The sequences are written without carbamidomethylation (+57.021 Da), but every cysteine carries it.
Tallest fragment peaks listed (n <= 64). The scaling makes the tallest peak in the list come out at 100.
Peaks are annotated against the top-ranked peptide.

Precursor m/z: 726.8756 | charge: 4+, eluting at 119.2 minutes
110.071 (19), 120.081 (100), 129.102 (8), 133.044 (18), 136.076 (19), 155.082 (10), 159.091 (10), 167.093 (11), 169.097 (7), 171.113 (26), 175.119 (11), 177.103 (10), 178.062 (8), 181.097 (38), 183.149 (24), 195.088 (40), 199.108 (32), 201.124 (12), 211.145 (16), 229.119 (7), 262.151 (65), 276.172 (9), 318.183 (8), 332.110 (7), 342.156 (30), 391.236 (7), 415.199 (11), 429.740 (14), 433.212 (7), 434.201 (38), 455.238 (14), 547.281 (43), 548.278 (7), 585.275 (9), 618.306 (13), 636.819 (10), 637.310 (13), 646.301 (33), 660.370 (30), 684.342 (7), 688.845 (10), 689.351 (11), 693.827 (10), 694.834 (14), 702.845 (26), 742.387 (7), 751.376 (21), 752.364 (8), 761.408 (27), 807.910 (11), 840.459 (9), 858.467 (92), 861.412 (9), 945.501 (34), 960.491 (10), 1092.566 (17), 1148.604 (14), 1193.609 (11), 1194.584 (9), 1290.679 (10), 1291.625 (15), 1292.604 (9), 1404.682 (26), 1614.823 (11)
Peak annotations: y1 +R = 175.119; y2 +S = 262.151; y4 +GD = 434.201; y5 +L = 547.281; y6 +L = 660.370; y7 +T = 761.408; y8 +P = 858.467; y8^2 = 429.740; y9 +S = 945.501; y10 +F = 1092.566; y11 +T = 1193.609; y12 +P = 1290.679; b2 +GH = 195.088; b3 +F = 342.156; b4 +I = 455.238; b5 +Y = 618.306; b7 +KN(deam) = 861.412; b8 +V = 960.491; b11^2 +SED = 646.301; b12 +L = 1404.682; b12^2 = 702.845; b13^2 +P = 751.376; b14 +L = 1614.823; b14^2 = 807.910; y8-H2O = 840.459; y14-NH3^2 = 742.387; b12-H2O^2 = 693.827; a2 = 167.093; int LG = 171.113; int PT-H2O = 181.097; int LP-CO = 183.149; int PT = 199.108; int DL-CO = 201.124; int LP = 211.145; int DL = 229.119; int SED = 332.110; int PTFS = 433.212; immonium H = 110.071; immonium F = 120.081; immonium Y = 136.076
Proposed peptide: GHFIYKN(deam)VSEDLPLPTFSPTLLGDSR - high
PTMs: deamidation on N7; Chemical formula: C133H202N32O41; Theoretical neutral mass: 2903.4705 Da; Error: +1.0 ppm; Explained intensity: 80%; Backbone bonds with an ion: 20 of 25; Source protein: Cholesteryl ester transfer protein (CETP, P11597); Location: 251-276; Precursor neutral mass: 2903.473 Da

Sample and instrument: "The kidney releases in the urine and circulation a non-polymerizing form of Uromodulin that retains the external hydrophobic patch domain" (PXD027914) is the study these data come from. This sample is of Homo sapiens origin. Conditions of this sample: material: urine; method: Orbitrap Exploris 480, FAIMS 3 compensation voltages, 180 min gradient. Digestion protease: trypsin. Which fragmentation method? HCD.